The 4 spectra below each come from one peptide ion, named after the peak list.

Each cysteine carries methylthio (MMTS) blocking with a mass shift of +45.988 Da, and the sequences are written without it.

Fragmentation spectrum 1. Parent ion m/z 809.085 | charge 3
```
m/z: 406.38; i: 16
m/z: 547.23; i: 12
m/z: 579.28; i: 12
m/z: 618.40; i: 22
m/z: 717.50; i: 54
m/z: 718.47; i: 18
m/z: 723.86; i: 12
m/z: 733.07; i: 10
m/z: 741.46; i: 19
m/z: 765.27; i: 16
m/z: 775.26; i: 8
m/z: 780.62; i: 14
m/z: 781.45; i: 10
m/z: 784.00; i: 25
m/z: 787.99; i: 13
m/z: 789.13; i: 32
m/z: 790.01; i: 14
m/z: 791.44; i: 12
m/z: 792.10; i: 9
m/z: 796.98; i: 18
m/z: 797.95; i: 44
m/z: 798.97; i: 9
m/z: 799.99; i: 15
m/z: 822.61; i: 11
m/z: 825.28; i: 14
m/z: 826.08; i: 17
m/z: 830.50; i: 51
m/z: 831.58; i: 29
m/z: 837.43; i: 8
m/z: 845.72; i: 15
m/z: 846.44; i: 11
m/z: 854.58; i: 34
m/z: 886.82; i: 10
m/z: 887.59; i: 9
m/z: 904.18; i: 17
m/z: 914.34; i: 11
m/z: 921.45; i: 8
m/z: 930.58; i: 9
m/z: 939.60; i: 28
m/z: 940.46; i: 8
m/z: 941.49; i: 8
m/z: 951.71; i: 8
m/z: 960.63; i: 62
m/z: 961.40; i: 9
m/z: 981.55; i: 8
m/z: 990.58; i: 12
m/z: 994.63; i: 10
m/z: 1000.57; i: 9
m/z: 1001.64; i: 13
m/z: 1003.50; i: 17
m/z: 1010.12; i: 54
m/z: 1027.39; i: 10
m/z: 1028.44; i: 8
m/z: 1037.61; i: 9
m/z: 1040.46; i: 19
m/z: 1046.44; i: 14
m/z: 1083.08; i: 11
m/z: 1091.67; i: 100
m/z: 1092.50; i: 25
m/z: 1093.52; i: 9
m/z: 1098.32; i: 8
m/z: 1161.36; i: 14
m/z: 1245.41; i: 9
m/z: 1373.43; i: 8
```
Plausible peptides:
- NQYVFEDREENGLIVATISVK isolated at M+1, probability 99%
Modified residues: none
Matched intensity: 55%
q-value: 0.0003
Peak annotations:
```
m/z: 406.38; i: 16; assignment: b3
m/z: 547.23; i: 12; assignment: y5
m/z: 579.28; i: 12; assignment: n/a
m/z: 618.40; i: 22; assignment: y6
m/z: 717.50; i: 54; assignment: y7
m/z: 718.47; i: 18; assignment: y7 iso1
m/z: 723.86; i: 12; assignment: n/a
m/z: 733.07; i: 10; assignment: n/a
m/z: 741.46; i: 19; assignment: b12++
m/z: 765.27; i: 16; assignment: n/a
m/z: 775.26; i: 8; assignment: n/a
m/z: 780.62; i: 14; assignment: n/a
m/z: 781.45; i: 10; assignment: n/a
m/z: 784.00; i: 25; assignment: n/a
m/z: 787.99; i: 13; assignment: n/a
m/z: 789.13; i: 32; assignment: b13-H2O++
m/z: 790.01; i: 14; assignment: n/a
m/z: 791.44; i: 12; assignment: n/a
m/z: 792.10; i: 9; assignment: n/a
m/z: 796.98; i: 18; assignment: n/a
m/z: 797.95; i: 44; assignment: b13++
m/z: 798.97; i: 9; assignment: n/a
m/z: 799.99; i: 15; assignment: n/a
m/z: 822.61; i: 11; assignment: y15++
m/z: 825.28; i: 14; assignment: n/a
m/z: 826.08; i: 17; assignment: n/a
m/z: 830.50; i: 51; assignment: y8
m/z: 831.58; i: 29; assignment: y8 iso1
m/z: 837.43; i: 8; assignment: n/a
m/z: 845.72; i: 15; assignment: n/a
m/z: 846.44; i: 11; assignment: n/a
m/z: 854.58; i: 34; assignment: b14++
m/z: 886.82; i: 10; assignment: n/a
m/z: 887.59; i: 9; assignment: n/a
m/z: 904.18; i: 17; assignment: b15++
m/z: 914.34; i: 11; assignment: n/a
m/z: 921.45; i: 8; assignment: n/a
m/z: 930.58; i: 9; assignment: b16-H2O++
m/z: 939.60; i: 28; assignment: b16++
m/z: 940.46; i: 8; assignment: n/a
m/z: 941.49; i: 8; assignment: n/a
m/z: 951.71; i: 8; assignment: n/a
m/z: 960.63; i: 62; assignment: y17++
m/z: 961.40; i: 9; assignment: n/a
m/z: 981.55; i: 8; assignment: n/a
m/z: 990.58; i: 12; assignment: n/a
m/z: 994.63; i: 10; assignment: n/a
m/z: 1000.57; i: 9; assignment: y10
m/z: 1001.64; i: 13; assignment: n/a
m/z: 1003.50; i: 17; assignment: n/a
m/z: 1010.12; i: 54; assignment: y18++
m/z: 1027.39; i: 10; assignment: n/a
m/z: 1028.44; i: 8; assignment: n/a
m/z: 1037.61; i: 9; assignment: n/a
m/z: 1040.46; i: 19; assignment: n/a
m/z: 1046.44; i: 14; assignment: b18++
m/z: 1083.08; i: 11; assignment: n/a
m/z: 1091.67; i: 100; assignment: y19++
m/z: 1092.50; i: 25; assignment: n/a
m/z: 1093.52; i: 9; assignment: n/a
m/z: 1098.32; i: 8; assignment: n/a
m/z: 1161.36; i: 14; assignment: n/a
m/z: 1245.41; i: 9; assignment: n/a
m/z: 1373.43; i: 8; assignment: n/a
```

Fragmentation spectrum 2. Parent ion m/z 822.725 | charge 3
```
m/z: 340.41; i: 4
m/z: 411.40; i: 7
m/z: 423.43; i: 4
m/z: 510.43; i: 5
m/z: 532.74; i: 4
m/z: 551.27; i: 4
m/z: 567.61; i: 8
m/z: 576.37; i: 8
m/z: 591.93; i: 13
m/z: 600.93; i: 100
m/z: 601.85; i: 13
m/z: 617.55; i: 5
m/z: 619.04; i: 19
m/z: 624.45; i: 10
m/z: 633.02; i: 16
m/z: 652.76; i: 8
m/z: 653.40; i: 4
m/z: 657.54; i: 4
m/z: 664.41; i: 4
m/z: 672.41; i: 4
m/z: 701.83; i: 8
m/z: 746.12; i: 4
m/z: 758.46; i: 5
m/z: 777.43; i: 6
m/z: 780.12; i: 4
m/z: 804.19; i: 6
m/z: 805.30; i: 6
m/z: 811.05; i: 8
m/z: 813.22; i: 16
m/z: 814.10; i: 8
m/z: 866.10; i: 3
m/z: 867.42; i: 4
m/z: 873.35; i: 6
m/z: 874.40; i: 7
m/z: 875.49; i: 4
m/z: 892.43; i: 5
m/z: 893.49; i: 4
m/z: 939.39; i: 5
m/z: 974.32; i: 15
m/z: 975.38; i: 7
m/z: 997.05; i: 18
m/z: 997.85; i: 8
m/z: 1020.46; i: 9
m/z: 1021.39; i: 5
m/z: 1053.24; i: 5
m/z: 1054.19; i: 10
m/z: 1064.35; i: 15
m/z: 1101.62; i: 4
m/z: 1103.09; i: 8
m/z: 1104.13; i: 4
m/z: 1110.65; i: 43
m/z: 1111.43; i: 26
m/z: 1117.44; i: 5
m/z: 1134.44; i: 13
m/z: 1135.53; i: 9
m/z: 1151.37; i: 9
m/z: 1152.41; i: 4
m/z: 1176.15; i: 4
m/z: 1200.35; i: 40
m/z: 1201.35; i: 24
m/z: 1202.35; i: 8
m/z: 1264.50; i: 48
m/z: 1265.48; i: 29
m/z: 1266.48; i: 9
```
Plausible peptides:
- LMNLDQEHLGIPETDYSCVIK isolated at M+2, probability 98%
Modified residues: only the fixed ones
Matched intensity: 57%
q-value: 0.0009
Peak annotations:
```
m/z: 340.41; i: 4; assignment: n/a
m/z: 411.40; i: 7; assignment: n/a
m/z: 423.43; i: 4; assignment: n/a
m/z: 510.43; i: 5; assignment: n/a
m/z: 532.74; i: 4; assignment: n/a
m/z: 551.27; i: 4; assignment: n/a
m/z: 567.61; i: 8; assignment: b10-NH3++ or b10-H2O++
m/z: 576.37; i: 8; assignment: b10++
m/z: 591.93; i: 13; assignment: n/a
m/z: 600.93; i: 100; assignment: y10++
m/z: 601.85; i: 13; assignment: n/a
m/z: 617.55; i: 5; assignment: n/a
m/z: 619.04; i: 19; assignment: n/a
m/z: 624.45; i: 10; assignment: n/a
m/z: 633.02; i: 16; assignment: b11++
m/z: 652.76; i: 8; assignment: n/a
m/z: 653.40; i: 4; assignment: n/a
m/z: 657.54; i: 4; assignment: n/a
m/z: 664.41; i: 4; assignment: n/a
m/z: 672.41; i: 4; assignment: n/a
m/z: 701.83; i: 8; assignment: n/a
m/z: 746.12; i: 4; assignment: n/a
m/z: 758.46; i: 5; assignment: n/a
m/z: 777.43; i: 6; assignment: n/a
m/z: 780.12; i: 4; assignment: n/a
m/z: 804.19; i: 6; assignment: n/a
m/z: 805.30; i: 6; assignment: n/a
m/z: 811.05; i: 8; assignment: y14++
m/z: 813.22; i: 16; assignment: n/a
m/z: 814.10; i: 8; assignment: n/a
m/z: 866.10; i: 3; assignment: n/a
m/z: 867.42; i: 4; assignment: n/a
m/z: 873.35; i: 6; assignment: y7
m/z: 874.40; i: 7; assignment: n/a
m/z: 875.49; i: 4; assignment: n/a
m/z: 892.43; i: 5; assignment: n/a
m/z: 893.49; i: 4; assignment: n/a
m/z: 939.39; i: 5; assignment: y16++
m/z: 974.32; i: 15; assignment: y8
m/z: 975.38; i: 7; assignment: y8 iso1
m/z: 997.05; i: 18; assignment: y17++
m/z: 997.85; i: 8; assignment: n/a
m/z: 1020.46; i: 9; assignment: n/a
m/z: 1021.39; i: 5; assignment: n/a
m/z: 1053.24; i: 5; assignment: n/a
m/z: 1054.19; i: 10; assignment: n/a
m/z: 1064.35; i: 15; assignment: n/a
m/z: 1101.62; i: 4; assignment: n/a
m/z: 1103.09; i: 8; assignment: n/a
m/z: 1104.13; i: 4; assignment: n/a
m/z: 1110.65; i: 43; assignment: y19++
m/z: 1111.43; i: 26; assignment: n/a
m/z: 1117.44; i: 5; assignment: n/a
m/z: 1134.44; i: 13; assignment: b10-NH3
m/z: 1135.53; i: 9; assignment: b10-NH3 iso1
m/z: 1151.37; i: 9; assignment: b10
m/z: 1152.41; i: 4; assignment: b10 iso1
m/z: 1176.15; i: 4; assignment: y20++
m/z: 1200.35; i: 40; assignment: y10
m/z: 1201.35; i: 24; assignment: y10 iso1
m/z: 1202.35; i: 8; assignment: n/a
m/z: 1264.50; i: 48; assignment: b11
m/z: 1265.48; i: 29; assignment: b11 iso1
m/z: 1266.48; i: 9; assignment: n/a
```

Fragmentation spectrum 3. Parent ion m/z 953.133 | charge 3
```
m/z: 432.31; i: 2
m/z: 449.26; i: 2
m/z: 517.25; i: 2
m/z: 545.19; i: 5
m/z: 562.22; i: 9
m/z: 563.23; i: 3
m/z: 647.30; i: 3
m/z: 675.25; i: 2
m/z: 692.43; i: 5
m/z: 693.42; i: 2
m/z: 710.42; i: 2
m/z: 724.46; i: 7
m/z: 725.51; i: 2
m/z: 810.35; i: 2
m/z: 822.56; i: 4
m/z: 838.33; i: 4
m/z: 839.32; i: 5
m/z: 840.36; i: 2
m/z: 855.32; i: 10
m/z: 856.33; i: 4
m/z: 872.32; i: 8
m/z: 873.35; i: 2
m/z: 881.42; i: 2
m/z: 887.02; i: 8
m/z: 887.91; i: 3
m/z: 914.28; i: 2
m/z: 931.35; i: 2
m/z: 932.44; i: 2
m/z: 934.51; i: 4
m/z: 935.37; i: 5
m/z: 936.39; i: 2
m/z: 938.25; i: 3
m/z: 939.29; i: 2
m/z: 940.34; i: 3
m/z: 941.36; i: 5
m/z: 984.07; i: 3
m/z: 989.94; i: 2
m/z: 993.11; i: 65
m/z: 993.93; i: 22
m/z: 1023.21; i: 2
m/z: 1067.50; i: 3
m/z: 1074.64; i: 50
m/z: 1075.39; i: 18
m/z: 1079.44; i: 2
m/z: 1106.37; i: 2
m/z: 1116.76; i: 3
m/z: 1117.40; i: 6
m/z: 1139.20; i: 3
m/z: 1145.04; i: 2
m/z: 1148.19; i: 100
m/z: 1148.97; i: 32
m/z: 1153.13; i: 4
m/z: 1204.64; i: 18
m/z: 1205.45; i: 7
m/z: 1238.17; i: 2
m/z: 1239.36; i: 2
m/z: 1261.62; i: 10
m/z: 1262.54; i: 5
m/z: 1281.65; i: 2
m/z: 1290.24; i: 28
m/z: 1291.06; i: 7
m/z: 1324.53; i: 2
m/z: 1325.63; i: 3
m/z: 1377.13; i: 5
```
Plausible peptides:
- NYGNIFYPDSFDVSGLDIDSIVHIR isolated at M+1, probability 85%
- N[Deamidated]YGNIFYPDSFDVSGLDIDSIVHIR, probability 10%
Modified residues: none
Matched intensity: 62%
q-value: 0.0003
Peak annotations, taking the likeliest candidate:
```
m/z: 432.31; i: 2; assignment: n/a
m/z: 449.26; i: 2; assignment: b4
m/z: 517.25; i: 2; assignment: n/a
m/z: 545.19; i: 5; assignment: b5-NH3
m/z: 562.22; i: 9; assignment: b5
m/z: 563.23; i: 3; assignment: b5 iso1
m/z: 647.30; i: 3; assignment: n/a
m/z: 675.25; i: 2; assignment: n/a
m/z: 692.43; i: 5; assignment: n/a
m/z: 693.42; i: 2; assignment: n/a
m/z: 710.42; i: 2; assignment: n/a
m/z: 724.46; i: 7; assignment: y6
m/z: 725.51; i: 2; assignment: y6 iso1
m/z: 810.35; i: 2; assignment: b14++
m/z: 822.56; i: 4; assignment: n/a
m/z: 838.33; i: 4; assignment: n/a
m/z: 839.32; i: 5; assignment: n/a
m/z: 840.36; i: 2; assignment: n/a
m/z: 855.32; i: 10; assignment: b7-NH3
m/z: 856.33; i: 4; assignment: b7-NH3 iso1
m/z: 872.32; i: 8; assignment: b7
m/z: 873.35; i: 2; assignment: b7 iso1
m/z: 881.42; i: 2; assignment: n/a
m/z: 887.02; i: 8; assignment: y16++
m/z: 887.91; i: 3; assignment: n/a
m/z: 914.28; i: 2; assignment: n/a
m/z: 931.35; i: 2; assignment: n/a
m/z: 932.44; i: 2; assignment: n/a
m/z: 934.51; i: 4; assignment: y8-H2O
m/z: 935.37; i: 5; assignment: n/a
m/z: 936.39; i: 2; assignment: n/a
m/z: 938.25; i: 3; assignment: n/a
m/z: 939.29; i: 2; assignment: n/a
m/z: 940.34; i: 3; assignment: n/a
m/z: 941.36; i: 5; assignment: n/a
m/z: 984.07; i: 3; assignment: n/a
m/z: 989.94; i: 2; assignment: n/a
m/z: 993.11; i: 65; assignment: y18++
m/z: 993.93; i: 22; assignment: n/a
m/z: 1023.21; i: 2; assignment: n/a
m/z: 1067.50; i: 3; assignment: n/a
m/z: 1074.64; i: 50; assignment: y19++
m/z: 1075.39; i: 18; assignment: n/a
m/z: 1079.44; i: 2; assignment: n/a
m/z: 1106.37; i: 2; assignment: n/a
m/z: 1116.76; i: 3; assignment: n/a
m/z: 1117.40; i: 6; assignment: n/a
m/z: 1139.20; i: 3; assignment: n/a
m/z: 1145.04; i: 2; assignment: n/a
m/z: 1148.19; i: 100; assignment: y20++
m/z: 1148.97; i: 32; assignment: n/a
m/z: 1153.13; i: 4; assignment: n/a
m/z: 1204.64; i: 18; assignment: y21++
m/z: 1205.45; i: 7; assignment: n/a
m/z: 1238.17; i: 2; assignment: n/a
m/z: 1239.36; i: 2; assignment: n/a
m/z: 1261.62; i: 10; assignment: y22++
m/z: 1262.54; i: 5; assignment: n/a
m/z: 1281.65; i: 2; assignment: n/a
m/z: 1290.24; i: 28; assignment: y23++
m/z: 1291.06; i: 7; assignment: n/a
m/z: 1324.53; i: 2; assignment: n/a
m/z: 1325.63; i: 3; assignment: n/a
m/z: 1377.13; i: 5; assignment: n/a
```

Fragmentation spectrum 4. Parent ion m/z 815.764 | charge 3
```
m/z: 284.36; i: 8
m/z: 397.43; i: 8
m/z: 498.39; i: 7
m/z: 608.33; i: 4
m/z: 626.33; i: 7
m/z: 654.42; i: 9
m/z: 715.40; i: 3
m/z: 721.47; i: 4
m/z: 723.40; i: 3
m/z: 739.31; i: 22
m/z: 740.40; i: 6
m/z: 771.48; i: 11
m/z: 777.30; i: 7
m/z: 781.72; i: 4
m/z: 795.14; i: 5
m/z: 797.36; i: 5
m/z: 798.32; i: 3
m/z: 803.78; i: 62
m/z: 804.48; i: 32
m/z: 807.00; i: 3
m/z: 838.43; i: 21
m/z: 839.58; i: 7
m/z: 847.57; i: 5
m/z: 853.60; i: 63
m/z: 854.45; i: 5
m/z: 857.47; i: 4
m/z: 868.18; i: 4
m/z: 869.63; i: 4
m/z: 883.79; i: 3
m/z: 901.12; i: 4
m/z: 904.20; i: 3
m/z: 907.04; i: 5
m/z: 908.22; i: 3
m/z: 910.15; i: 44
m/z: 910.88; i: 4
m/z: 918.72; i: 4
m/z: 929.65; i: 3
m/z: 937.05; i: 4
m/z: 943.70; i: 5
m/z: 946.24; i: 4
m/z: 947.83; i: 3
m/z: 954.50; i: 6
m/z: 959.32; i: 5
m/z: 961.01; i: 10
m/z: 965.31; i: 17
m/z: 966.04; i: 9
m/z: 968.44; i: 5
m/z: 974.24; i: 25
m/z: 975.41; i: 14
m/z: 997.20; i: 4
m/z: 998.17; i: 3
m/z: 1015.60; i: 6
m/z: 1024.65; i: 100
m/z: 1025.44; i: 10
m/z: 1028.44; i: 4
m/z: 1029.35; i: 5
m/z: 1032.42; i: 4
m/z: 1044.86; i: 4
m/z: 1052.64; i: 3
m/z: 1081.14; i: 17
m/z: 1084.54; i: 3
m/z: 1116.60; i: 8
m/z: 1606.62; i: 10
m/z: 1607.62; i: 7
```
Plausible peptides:
- DPALTQLVPDFYSETLGLLHSK isolated at M+1, probability 99%
Modified residues: none
Matched intensity: 65%
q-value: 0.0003
Peak annotations:
```
m/z: 284.36; i: 8; assignment: b3
m/z: 397.43; i: 8; assignment: n/a
m/z: 498.39; i: 7; assignment: b5
m/z: 608.33; i: 4; assignment: b6-H2O
m/z: 626.33; i: 7; assignment: b6
m/z: 654.42; i: 9; assignment: y6
m/z: 715.40; i: 3; assignment: n/a
m/z: 721.47; i: 4; assignment: n/a
m/z: 723.40; i: 3; assignment: n/a
m/z: 739.31; i: 22; assignment: b7
m/z: 740.40; i: 6; assignment: b7 iso1
m/z: 771.48; i: 11; assignment: y21-H2O+++ or y21-NH3+++
m/z: 777.30; i: 7; assignment: n/a
m/z: 781.72; i: 4; assignment: n/a
m/z: 795.14; i: 5; assignment: n/a
m/z: 797.36; i: 5; assignment: n/a
m/z: 798.32; i: 3; assignment: n/a
m/z: 803.78; i: 62; assignment: y14++
m/z: 804.48; i: 32; assignment: n/a
m/z: 807.00; i: 3; assignment: n/a
m/z: 838.43; i: 21; assignment: b8
m/z: 839.58; i: 7; assignment: n/a
m/z: 847.57; i: 5; assignment: n/a
m/z: 853.60; i: 63; assignment: y15++
m/z: 854.45; i: 5; assignment: n/a
m/z: 857.47; i: 4; assignment: n/a
m/z: 868.18; i: 4; assignment: n/a
m/z: 869.63; i: 4; assignment: n/a
m/z: 883.79; i: 3; assignment: n/a
m/z: 901.12; i: 4; assignment: n/a
m/z: 904.20; i: 3; assignment: n/a
m/z: 907.04; i: 5; assignment: n/a
m/z: 908.22; i: 3; assignment: n/a
m/z: 910.15; i: 44; assignment: y16++
m/z: 910.88; i: 4; assignment: n/a
m/z: 918.72; i: 4; assignment: n/a
m/z: 929.65; i: 3; assignment: n/a
m/z: 937.05; i: 4; assignment: n/a
m/z: 943.70; i: 5; assignment: n/a
m/z: 946.24; i: 4; assignment: n/a
m/z: 947.83; i: 3; assignment: n/a
m/z: 954.50; i: 6; assignment: n/a
m/z: 959.32; i: 5; assignment: n/a
m/z: 961.01; i: 10; assignment: n/a
m/z: 965.31; i: 17; assignment: y17-H2O++
m/z: 966.04; i: 9; assignment: n/a
m/z: 968.44; i: 5; assignment: n/a
m/z: 974.24; i: 25; assignment: y17++
m/z: 975.41; i: 14; assignment: n/a
m/z: 997.20; i: 4; assignment: n/a
m/z: 998.17; i: 3; assignment: n/a
m/z: 1015.60; i: 6; assignment: n/a
m/z: 1024.65; i: 100; assignment: y18++
m/z: 1025.44; i: 10; assignment: n/a
m/z: 1028.44; i: 4; assignment: n/a
m/z: 1029.35; i: 5; assignment: n/a
m/z: 1032.42; i: 4; assignment: n/a
m/z: 1044.86; i: 4; assignment: n/a
m/z: 1052.64; i: 3; assignment: n/a
m/z: 1081.14; i: 17; assignment: y19++
m/z: 1084.54; i: 3; assignment: y10
m/z: 1116.60; i: 8; assignment: y20++
m/z: 1606.62; i: 10; assignment: y14
m/z: 1607.62; i: 7; assignment: y14 iso1
```

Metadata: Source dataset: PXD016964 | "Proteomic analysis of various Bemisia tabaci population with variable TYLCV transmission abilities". The sample was sourced from Bemisia tabaci. Proteolysis was carried out with trypsin. Measurements were performed with LTQ Orbitrap Velos as the instrument. Low-resolution MS/MS; allow 0.5 m/z on fragment masses.